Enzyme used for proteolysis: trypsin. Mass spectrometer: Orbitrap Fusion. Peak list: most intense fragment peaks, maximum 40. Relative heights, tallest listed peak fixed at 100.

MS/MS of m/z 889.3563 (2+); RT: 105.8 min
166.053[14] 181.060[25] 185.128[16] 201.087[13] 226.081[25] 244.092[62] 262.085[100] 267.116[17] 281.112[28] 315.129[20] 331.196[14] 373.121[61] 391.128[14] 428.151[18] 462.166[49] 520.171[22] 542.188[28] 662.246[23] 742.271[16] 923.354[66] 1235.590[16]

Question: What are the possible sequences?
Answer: NEEM[Oxidation]AANFLAENM[Oxidation]FD 99%

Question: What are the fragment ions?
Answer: 185.128 is LA internal | 201.087 is AE internal | 226.081 is b2-H2O | 244.092 is b2 | 262.085 is NM[Oxidation] internal | 281.112 is y2 | 315.129 is AEN internal | 391.128 is ENM[Oxidation] internal | 428.151 is y3 | 462.166 is AENM[Oxidation] internal | 520.171 is b4 | 542.188 is y4 | 662.246 is b6 | 742.271 is y6 | 923.354 is b8

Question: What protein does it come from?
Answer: Ubiquitin receptor RAD23 (CHLRE_08g366400v5, A0A2K3DGX6), residues 394 to 408.